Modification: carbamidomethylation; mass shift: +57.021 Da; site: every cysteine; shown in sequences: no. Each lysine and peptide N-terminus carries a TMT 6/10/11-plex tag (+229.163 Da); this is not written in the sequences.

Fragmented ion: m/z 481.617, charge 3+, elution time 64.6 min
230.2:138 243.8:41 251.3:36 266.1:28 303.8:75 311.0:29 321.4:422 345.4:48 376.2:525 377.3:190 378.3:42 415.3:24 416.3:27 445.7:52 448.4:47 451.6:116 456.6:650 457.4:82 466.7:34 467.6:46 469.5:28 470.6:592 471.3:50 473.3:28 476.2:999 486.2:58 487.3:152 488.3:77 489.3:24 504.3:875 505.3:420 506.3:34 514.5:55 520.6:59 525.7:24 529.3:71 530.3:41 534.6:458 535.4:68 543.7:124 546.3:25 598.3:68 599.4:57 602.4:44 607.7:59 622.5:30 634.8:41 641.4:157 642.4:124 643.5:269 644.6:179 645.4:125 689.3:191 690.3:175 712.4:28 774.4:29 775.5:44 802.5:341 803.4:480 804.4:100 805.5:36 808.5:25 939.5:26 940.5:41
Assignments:
y3 2+	321.4
y1	376.2
y1 13C	377.3
b1	416.3
b5 2+	470.6
y2-NH3	487.3
y2	504.3
y6 2+	514.5
b2	529.3
b6 2+	534.6
y3	641.4
b3	689.3
b4	802.5
b5	939.5
Putative IDs:
1) WLCLHQK (secure)
Modified residues: only the fixed ones; Chemical formula: C61[13C]8H109N15[15N]2O14S; Calculated mass: 1441.8270 Da; Explained intensity: 43%; Bonds covered: 6 of 6; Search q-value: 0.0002; Protein's organism: Homo sapiens

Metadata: Sample organism: Homo sapiens. Sample conditions: run type: fraction series; strain: Jurkat; material: cells; health: T-cell acute lymphoblastic leukemia cell line; time: 4 hours; tmt channels: vehicle (DMSO) x3, ALV1 1 µM, ALV2 1 µM; fraction: 4. Protein cleavage by trypsin. Fragment spectra were generated by CID and measured on Orbitrap Fusion Lumos. MS2 resolution: low (0.5 m/z tolerance).